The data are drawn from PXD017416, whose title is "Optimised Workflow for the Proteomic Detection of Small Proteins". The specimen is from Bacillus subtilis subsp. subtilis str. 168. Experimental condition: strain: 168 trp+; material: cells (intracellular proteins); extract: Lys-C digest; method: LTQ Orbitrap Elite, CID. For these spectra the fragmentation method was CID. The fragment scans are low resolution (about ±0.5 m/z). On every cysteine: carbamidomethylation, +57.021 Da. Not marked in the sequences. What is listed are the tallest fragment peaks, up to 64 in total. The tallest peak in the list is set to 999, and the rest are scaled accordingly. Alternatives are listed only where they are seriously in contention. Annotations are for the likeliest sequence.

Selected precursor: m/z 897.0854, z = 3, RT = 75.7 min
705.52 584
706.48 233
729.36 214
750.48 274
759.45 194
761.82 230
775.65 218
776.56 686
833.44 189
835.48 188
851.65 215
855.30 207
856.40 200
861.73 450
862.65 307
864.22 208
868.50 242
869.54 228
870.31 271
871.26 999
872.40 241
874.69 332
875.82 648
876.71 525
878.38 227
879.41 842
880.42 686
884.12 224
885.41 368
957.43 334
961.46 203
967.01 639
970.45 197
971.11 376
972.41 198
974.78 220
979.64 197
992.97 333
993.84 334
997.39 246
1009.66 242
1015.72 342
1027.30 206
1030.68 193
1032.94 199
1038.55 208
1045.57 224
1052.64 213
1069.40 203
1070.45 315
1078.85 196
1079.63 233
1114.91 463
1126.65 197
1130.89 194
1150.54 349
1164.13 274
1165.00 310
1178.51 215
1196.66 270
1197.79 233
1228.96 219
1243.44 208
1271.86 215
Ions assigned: 776.56 -> y7; 705.52 -> y6; 1114.91 -> b21++; 1150.54 -> b11; 957.43 -> b18++; 992.97 -> b19++; 1164.13 -> b22++; 750.48 -> b7; 1196.66 -> y11; 1079.63 -> b10; 1197.79 -> y11 M+1; 706.48 -> y6 M+1; 1228.96 -> b23++; 1052.64 -> y9; 1243.44 -> y23++; 1027.30 -> y19++; 833.44 -> b8-H2O
Ranked matches:
1. GM[Oxidation]SQ[Deamidated]DTITDLATEIGSYLANEVESK | 0.80
Observed mass: 2688.234 Da